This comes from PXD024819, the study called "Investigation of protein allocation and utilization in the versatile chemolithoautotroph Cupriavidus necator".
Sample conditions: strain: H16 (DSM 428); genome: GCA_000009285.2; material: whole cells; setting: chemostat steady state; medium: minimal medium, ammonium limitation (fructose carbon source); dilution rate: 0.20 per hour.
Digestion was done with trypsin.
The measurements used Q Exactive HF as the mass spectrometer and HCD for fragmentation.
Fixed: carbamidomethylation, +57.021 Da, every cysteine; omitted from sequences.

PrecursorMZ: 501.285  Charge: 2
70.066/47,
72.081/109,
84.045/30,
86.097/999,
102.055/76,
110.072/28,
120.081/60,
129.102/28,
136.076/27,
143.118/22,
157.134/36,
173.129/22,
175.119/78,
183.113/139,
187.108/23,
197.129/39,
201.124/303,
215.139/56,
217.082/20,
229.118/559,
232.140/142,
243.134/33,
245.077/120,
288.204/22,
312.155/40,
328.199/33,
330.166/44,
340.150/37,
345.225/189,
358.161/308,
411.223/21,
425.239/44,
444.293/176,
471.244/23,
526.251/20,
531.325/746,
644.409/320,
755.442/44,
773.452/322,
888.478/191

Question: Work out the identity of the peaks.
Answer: 175.119 is y1, 232.140 is y2, 345.225 is y3, 444.293 is y4, 531.325 is y5, 644.409 is y6, 773.452 is y7, 888.478 is y8, 229.118 is b2, 358.161 is b3, 471.244 is b4, 328.199 is y3-NH3, 755.442 is y7-H2O, 340.150 is b3-H2O, 201.124 is a2, 330.166 is a3, 187.108 is int. SV, 215.139 is int. EL-CO, 217.082 is int. DE-CO, 243.134 is int. EL, 245.077 is int. DE, 72.081 is V immonium, 84.045 is E-H2O immonium, 86.097 is L/I immonium, 102.055 is E immonium

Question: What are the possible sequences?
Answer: LDELSVLGR, probability 0.99